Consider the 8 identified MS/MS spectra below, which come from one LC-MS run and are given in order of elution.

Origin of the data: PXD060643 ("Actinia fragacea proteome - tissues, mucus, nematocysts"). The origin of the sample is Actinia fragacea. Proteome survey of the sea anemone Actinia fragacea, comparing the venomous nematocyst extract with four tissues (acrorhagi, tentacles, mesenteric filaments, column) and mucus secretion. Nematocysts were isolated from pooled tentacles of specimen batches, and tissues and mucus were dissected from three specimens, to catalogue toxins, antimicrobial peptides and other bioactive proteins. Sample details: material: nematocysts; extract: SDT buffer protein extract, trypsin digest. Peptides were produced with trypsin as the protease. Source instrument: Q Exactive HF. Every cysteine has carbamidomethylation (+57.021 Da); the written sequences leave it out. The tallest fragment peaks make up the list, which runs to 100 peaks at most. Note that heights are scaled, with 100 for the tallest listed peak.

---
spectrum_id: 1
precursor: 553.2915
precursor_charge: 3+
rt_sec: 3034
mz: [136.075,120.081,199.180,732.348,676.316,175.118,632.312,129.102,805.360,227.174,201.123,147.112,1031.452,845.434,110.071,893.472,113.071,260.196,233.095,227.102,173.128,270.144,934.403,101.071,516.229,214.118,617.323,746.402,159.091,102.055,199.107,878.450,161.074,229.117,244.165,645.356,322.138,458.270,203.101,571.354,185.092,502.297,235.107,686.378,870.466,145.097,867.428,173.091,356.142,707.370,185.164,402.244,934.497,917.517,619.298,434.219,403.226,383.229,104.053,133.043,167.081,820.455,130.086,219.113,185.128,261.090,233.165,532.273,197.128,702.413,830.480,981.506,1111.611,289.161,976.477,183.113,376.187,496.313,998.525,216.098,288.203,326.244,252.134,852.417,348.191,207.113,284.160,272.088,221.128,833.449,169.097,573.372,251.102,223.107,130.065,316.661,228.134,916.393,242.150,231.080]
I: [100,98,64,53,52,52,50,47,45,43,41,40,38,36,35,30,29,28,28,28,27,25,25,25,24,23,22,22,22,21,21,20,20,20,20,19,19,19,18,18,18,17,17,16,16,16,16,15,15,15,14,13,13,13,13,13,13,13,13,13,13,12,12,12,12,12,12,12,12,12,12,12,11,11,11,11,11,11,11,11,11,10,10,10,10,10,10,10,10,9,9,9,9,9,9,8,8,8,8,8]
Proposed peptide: LIVSTLPEEGGCLNR, probability 99%
Elemental formula: C70H120N20O24S
Monoisotopic mass: 1656.8505 Da
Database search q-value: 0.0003
Precursor neutral mass: 1656.853 Da
Residues the ladder does not order: S4-L6, G11-C12
Annotation: 102.06: immonium E; 133.04: immonium C(cam); 175.12: y1; 199.18: a2; 227.17: b2; 289.16: y2; 326.24: b3; 402.24: y3; 496.31: b5-H2O; 516.23: y9++; 619.30: y5; 676.32: y6; 805.36: y7; 916.39: y8-H2O; 934.40: y8; 1031.45: y9

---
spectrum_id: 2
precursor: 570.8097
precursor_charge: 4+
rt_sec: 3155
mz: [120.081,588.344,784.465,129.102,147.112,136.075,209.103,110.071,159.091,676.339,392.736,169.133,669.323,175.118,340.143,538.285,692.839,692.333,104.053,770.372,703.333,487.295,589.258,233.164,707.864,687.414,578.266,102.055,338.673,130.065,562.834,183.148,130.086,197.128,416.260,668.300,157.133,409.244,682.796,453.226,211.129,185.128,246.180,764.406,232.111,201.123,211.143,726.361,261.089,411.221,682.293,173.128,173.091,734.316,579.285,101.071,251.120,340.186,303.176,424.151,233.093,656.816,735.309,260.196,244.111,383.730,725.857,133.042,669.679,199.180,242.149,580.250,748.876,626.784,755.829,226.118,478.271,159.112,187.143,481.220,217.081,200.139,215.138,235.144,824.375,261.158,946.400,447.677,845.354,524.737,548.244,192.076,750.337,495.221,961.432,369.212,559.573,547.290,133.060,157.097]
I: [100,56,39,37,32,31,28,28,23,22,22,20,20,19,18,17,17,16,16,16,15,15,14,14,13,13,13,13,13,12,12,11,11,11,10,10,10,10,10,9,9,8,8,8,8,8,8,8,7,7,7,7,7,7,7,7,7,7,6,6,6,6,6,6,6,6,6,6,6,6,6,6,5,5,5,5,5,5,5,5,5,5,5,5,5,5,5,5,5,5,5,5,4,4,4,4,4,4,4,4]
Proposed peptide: AHMLYDNKPLEAIPVTAIQR, probability 99%
Elemental formula: C102H166N28O29S
Monoisotopic mass: 2279.2096 Da
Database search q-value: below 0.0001
Protein: Arpin (LOC116291108, A0A6P8HN54)
Precursor neutral mass: 2279.210 Da
Residues the ladder does not order: A1-H2, Y5-N7, K8-E11
Annotation: 101.07: immonium Q; 102.06: immonium E; 104.05: immonium M; 110.07: immonium H; 136.08: immonium Y; 175.12: y1; 209.10: b2; 303.18: y2; 340.14: b3; 340.19: int(PLE); 369.21: int(PVTA); 383.73: y7-H2O++; 392.74: y7++; 411.22: int(PLEA); 416.26: y3; 453.23: b4; 487.30: y4; 588.34: y5; 656.82: b11++; 687.41: y6; 692.33: b12++; 692.84: b12++ 13C; 748.88: b13++; 784.47: y7; 845.35: b7

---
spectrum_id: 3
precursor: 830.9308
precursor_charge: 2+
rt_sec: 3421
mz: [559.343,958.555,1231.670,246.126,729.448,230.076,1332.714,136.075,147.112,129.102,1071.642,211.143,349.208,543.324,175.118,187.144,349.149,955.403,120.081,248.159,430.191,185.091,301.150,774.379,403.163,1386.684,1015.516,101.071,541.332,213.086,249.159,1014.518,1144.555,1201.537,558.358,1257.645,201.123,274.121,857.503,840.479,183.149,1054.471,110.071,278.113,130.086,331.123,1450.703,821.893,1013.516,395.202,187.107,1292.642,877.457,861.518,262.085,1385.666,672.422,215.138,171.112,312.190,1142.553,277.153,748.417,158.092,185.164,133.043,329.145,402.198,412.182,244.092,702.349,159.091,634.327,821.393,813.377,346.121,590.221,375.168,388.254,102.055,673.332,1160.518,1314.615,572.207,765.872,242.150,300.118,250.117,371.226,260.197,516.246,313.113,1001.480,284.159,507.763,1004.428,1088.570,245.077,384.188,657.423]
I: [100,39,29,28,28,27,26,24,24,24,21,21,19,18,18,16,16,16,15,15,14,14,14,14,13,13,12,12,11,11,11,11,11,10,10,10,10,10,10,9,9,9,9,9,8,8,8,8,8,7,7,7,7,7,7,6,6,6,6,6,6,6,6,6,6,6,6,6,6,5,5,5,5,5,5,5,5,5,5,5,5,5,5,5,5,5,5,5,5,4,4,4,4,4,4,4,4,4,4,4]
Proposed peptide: LPSASNDDGFVGIQIK, probability 99%
Elemental formula: C73H117N19O25
Monoisotopic mass: 1659.8468 Da
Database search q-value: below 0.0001
Protein: 54 kDa nucleoporin (LOC116304998, A0A6P8IUE5)
Precursor neutral mass: 1659.847 Da
Residues the ladder does not order: S3-A4, S5-D8, G9-F10
Annotation: 101.07: immonium Q; 120.08: immonium F; 129.10: y1-H2O; 130.09: y1-NH3; 147.11: y1; 183.15: a2; 211.14: b2; 260.20: y2; 371.23: y3-NH3; 388.25: y3; 541.33: y5-NH3; 558.36: y5; 657.42: y6; 673.33: y13-H2O++; 765.87: y15-NH3++; 774.38: y15++; 861.52: y8; 1004.43: b10; 1160.52: b12; 1292.64: y12; 1450.70: y14
Probable co-eluting peptide: NYALFVGSEATDYGR/2 at m/z 831.89, with 175.12: y1; 278.11: b2; 349.15: b3; 395.20: y3; 955.40: y9; 1054.47: y10; 1201.54: y11; 1385.67: y13

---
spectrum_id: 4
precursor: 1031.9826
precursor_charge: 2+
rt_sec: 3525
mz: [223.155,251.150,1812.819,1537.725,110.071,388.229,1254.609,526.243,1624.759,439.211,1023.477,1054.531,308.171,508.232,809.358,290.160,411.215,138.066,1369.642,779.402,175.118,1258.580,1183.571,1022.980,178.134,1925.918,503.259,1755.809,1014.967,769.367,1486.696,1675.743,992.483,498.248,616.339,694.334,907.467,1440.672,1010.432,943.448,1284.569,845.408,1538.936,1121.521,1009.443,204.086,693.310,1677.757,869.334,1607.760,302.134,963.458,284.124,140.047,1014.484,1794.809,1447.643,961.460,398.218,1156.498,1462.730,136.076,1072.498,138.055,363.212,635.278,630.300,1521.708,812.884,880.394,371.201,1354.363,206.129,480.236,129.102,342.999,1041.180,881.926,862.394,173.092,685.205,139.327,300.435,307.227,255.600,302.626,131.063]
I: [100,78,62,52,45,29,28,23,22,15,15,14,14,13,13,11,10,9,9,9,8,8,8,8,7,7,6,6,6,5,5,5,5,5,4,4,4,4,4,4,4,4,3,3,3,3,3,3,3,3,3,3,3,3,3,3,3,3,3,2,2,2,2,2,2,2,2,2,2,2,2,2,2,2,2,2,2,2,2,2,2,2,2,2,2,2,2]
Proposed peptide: HIGMSPADAEFQYLDNVR, probability 99%
Elemental formula: C90H135N25O29S
Monoisotopic mass: 2061.9578 Da
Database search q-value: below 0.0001
Protein: Band 4.1-like protein 1 isoform X1 (LOC116298809, A0A6P8IC53)
Precursor neutral mass: 2061.951 Da
Residues the ladder does not order: N16-V17
Annotation: 110.07: immonium H; 136.08: immonium Y; 175.12: y1; 223.16: a2; 251.15: b2; 284.12: int(PAD); 290.16: b3-H2O; 308.17: b3; 371.20: y3-NH3; 388.23: y3; 411.22: a4; 439.21: b4; 498.25: a5; 503.26: y4; 508.23: b5-H2O; 526.24: b5; 616.34: y5; 694.33: b7; 769.37: y13++; 779.40: y6; 809.36: b8; 812.88: y14++; 862.39: b9-H2O; 880.39: b9; 907.47: y7; 963.46: y17++; 1009.44: b10; 1022.98: prec-H2O++; 1023.48: prec-NH3++; 1054.53: y8; 1156.50: b11; 1183.57: y9; 1254.61: y10; 1284.57: b12; 1369.64: y11; 1440.67: y12; 1447.64: b13; 1537.73: y13; 1624.76: y14; 1675.74: b15; 1755.81: y15; 1794.81: y16-H2O; 1812.82: y16; 1925.92: y17

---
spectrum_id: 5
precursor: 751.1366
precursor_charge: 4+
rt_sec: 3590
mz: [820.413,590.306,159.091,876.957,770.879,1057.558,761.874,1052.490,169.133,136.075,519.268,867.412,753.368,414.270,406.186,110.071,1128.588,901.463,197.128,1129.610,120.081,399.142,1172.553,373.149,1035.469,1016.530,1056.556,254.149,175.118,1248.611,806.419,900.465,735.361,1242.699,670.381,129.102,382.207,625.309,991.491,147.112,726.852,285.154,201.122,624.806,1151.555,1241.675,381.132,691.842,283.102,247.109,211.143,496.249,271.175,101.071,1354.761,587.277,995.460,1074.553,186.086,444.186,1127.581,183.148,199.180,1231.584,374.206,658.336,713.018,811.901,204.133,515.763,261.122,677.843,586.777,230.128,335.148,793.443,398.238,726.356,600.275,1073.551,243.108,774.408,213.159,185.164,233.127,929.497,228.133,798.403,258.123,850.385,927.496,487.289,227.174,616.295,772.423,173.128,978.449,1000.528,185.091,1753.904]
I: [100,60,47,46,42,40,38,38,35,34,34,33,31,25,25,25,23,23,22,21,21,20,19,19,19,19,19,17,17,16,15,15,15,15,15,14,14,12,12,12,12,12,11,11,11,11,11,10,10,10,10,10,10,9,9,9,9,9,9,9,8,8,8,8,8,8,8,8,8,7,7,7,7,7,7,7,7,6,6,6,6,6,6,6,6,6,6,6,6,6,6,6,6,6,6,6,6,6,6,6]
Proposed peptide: CTHPPTIVEHPLSAVIPVGQDYALACR, probability 90%
Elemental formula: C132H209N37O39S2
Monoisotopic mass: 3000.4950 Da
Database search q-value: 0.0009
Protein: Mucosa-associated lymphoid tissue lymphoma translocation protein 1-like (LOC116307519, A0A6P8J724)
Precursor neutral mass: 3000.517 Da
Residues the ladder does not order: C1-H3, P4-H10, P11-L12, P17-D21
Annotation: 101.07: immonium Q; 110.07: immonium H; 136.08: immonium Y; 175.12: y1; 254.15: int(PVG); 285.15: int(VGQ); 335.15: y2; 381.13: b3-H2O; 382.21: int(PVGQ); 399.14: b3; 406.19: y3; 519.27: y4; 586.78: b10++; 587.28: b10++ 13C; 590.31: y5; 616.30: y11-H2O++; 691.84: b12++; 726.36: b13-H2O++; 735.36: b13++; 753.37: y6; 761.87: b14-H2O++; 770.88: b14++; 820.41: b15++; 850.39: y7-H2O; 876.96: b16++; 978.45: y8-H2O; 1035.47: y9-H2O; 1172.55: b10; 1231.58: y11-H2O
Probable co-eluting peptide: YPLLSDLNQQIAK/2 at m/z 751.91, with 147.11: y1; 261.12: b2; 374.21: b3; 487.29: b4; 929.50: y8; 1016.53: y9; 1129.61: y10; 1242.70: y11

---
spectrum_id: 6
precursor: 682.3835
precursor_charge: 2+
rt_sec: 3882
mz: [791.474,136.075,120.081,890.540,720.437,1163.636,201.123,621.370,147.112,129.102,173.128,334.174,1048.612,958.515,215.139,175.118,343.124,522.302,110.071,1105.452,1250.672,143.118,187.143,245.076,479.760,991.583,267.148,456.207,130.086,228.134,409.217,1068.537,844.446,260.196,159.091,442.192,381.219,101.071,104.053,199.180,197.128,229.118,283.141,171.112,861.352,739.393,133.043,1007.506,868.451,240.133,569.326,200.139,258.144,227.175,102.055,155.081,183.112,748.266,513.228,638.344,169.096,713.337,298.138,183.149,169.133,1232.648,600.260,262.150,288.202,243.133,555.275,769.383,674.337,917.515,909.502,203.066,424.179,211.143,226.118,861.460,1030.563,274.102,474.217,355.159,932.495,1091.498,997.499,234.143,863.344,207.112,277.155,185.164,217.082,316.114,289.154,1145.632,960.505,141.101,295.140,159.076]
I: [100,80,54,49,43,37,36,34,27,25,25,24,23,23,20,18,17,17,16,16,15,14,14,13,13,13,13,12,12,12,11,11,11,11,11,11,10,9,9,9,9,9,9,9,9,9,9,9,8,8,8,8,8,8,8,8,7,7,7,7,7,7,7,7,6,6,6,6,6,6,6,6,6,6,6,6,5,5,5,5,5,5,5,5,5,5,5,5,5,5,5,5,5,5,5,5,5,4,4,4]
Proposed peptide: LSDGTVAVVLFSR, probability 99%
Elemental formula: C61H102N16O19
Monoisotopic mass: 1362.7507 Da
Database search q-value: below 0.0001
Protein: Alpha-galactosidase (LOC116299921, A0A6P8I8V6)
Precursor neutral mass: 1362.752 Da
Residues the ladder does not order: none
Annotation: 120.08: immonium F; 143.12: int(VA-CO); 159.08: int(GT); 171.11: int(VA); 173.13: a2; 175.12: y1; 183.11: b2-H2O; 201.12: b2; 203.07: int(SD); 240.13: int(GTV-H2O); 258.14: int(GTV); 262.15: y2; 274.10: int(DGT); 298.14: b3-H2O; 355.16: b4-H2O; 409.22: y3; 456.21: b5-H2O; 474.22: b5; 522.30: y4; 555.28: b6-H2O; 621.37: y5; 720.44: y6; 791.47: y7; 890.54: y8; 991.58: y9; 1048.61: y10; 1145.63: y11-H2O; 1163.64: y11; 1232.65: y12-H2O; 1250.67: y12

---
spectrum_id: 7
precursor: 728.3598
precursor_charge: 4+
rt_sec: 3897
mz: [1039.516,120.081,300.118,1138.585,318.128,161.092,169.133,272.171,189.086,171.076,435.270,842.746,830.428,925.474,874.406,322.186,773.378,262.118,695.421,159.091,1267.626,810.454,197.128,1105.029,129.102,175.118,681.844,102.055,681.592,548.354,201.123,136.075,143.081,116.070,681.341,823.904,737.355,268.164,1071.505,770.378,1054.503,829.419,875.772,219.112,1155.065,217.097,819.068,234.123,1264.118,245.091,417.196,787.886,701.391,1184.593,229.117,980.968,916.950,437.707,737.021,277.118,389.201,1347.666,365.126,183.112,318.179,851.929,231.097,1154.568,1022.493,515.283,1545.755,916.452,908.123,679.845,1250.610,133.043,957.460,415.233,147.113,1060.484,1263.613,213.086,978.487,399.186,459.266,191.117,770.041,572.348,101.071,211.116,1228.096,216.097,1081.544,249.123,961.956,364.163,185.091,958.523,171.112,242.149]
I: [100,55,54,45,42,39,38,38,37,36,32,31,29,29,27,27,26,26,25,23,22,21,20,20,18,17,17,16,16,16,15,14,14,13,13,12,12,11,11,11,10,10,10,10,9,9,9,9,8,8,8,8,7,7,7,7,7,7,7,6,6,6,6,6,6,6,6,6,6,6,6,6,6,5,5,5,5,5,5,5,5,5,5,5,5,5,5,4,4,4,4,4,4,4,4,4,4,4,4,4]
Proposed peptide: TSPVAFVTFEEKTDAEEAKEELQGVR, probability 90%
Elemental formula: C127H200N32O46
Monoisotopic mass: 2909.4294 Da
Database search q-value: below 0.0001
Protein: RNA-binding protein with multiple splicing 2-like isoform X1 (LOC116302903, A0A6P8IMD5)
Precursor neutral mass: 2909.410 Da
Residues the ladder does not order: T1-S2, A15-E17, Q23-V25
Annotation: 101.07: immonium Q; 102.06: immonium E; 120.08: immonium F; 161.09: a2; 171.08: b2-H2O; 175.12: y1; 189.09: b2; 268.16: int(PVA); 318.18: int(VAF); 415.23: int(PVAF); 459.27: y4; 515.28: y9++; 572.35: y5; 679.85: y12++; 681.34: y24++++; 681.59: y24++++ 13C; 681.84: y24++++ 13C2; 701.39: y6; 737.02: y19+++; 737.36: y13++; 770.04: y20+++; 770.38: y20+++ 13C; 787.89: y14++; 819.07: y21+++; 830.43: y7; 842.75: y22+++; 851.93: y15++; 875.77: y23+++; 908.12: y24+++; 916.45: y16++; 916.95: y16++ 13C; 958.52: y8; 980.97: y17++; 1054.50: y18++; 1105.03: y19++; 1154.57: y20++; 1155.07: y20++ 13C; 1228.10: y21++; 1263.61: y22++; 1264.12: y22++ 13C

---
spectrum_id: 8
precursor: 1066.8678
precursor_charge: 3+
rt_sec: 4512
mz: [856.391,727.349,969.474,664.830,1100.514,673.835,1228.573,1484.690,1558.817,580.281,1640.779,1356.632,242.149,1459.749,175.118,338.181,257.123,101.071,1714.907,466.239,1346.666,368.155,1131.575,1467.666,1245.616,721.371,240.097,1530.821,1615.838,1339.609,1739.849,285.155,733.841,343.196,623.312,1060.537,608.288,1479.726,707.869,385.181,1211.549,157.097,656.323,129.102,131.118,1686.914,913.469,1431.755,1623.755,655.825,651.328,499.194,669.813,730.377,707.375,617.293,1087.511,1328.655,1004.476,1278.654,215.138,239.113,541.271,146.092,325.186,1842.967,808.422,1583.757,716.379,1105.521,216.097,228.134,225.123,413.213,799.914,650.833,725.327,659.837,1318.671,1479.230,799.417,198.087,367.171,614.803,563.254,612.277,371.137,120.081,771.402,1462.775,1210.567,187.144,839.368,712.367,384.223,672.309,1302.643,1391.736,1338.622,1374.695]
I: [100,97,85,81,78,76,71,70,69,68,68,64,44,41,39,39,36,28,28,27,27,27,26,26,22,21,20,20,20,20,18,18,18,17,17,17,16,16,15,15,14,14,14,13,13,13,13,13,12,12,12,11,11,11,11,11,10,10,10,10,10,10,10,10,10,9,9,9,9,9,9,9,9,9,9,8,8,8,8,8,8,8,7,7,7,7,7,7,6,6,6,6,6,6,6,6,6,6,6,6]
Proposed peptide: IQTLADRDFANTLVGVQQQMLEFNQYR, probability 99%
Elemental formula: C140H220N40O44S
Monoisotopic mass: 3197.5928 Da
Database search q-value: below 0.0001
Protein: Spectrin beta chain (LOC116290061, A0A6P8HCV3)
Precursor neutral mass: 3197.582 Da
Residues the ladder does not order: I1-Q2, L4-D8
Annotation: 101.07: immonium Q; 120.08: immonium F; 129.10: int(VG-CO); 157.10: int(VG); 175.12: y1; 187.14: int(TL-CO); 198.09: int(NT-H2O); 215.14: int(TL); 216.10: int(NT); 225.12: b2-NH3; 228.13: int(VQ); 242.15: b2; 257.12: int(QQ); 285.16: int(GVQ); 325.19: b3-H2O; 338.18: y2; 343.20: b3; 384.22: int(VGVQ); 385.18: int(QQQ); 413.21: int(GVQQ); 466.24: y3; 563.25: y4-NH3; 580.28: y4; 623.31: b11++; 664.83: b12-H2O++; 669.81: y10-H2O++; 673.84: b12++; 721.37: b13-H2O++; 727.35: y5; 730.38: b13++; 733.84: y11-H2O++; 771.40: b14-NH3++; 799.42: b15-H2O++; 799.91: b15-NH3++; 808.42: b15++; 839.37: y6-NH3; 856.39: y6; 913.47: b8; 969.47: y7; 1060.54: b9; 1100.51: y8; 1131.58: b10; 1210.57: y9-H2O; 1211.55: y9-NH3; 1228.57: y9; 1245.62: b11; 1318.67: a12; 1328.66: b12-H2O; 1338.62: y10-H2O; 1339.61: y10-NH3; 1346.67: b12; 1356.63: y10; 1431.76: a13; 1459.75: b13; 1467.67: y11-NH3; 1479.23: y25++; 1479.73: y25++ 13C; 1484.69: y11; 1530.82: a14; 1558.82: b14; 1583.76: y12; 1615.84: b15; 1623.76: y13-NH3; 1640.78: y13; 1686.91: a16; 1714.91: b16; 1739.85: y14; 1842.97: b17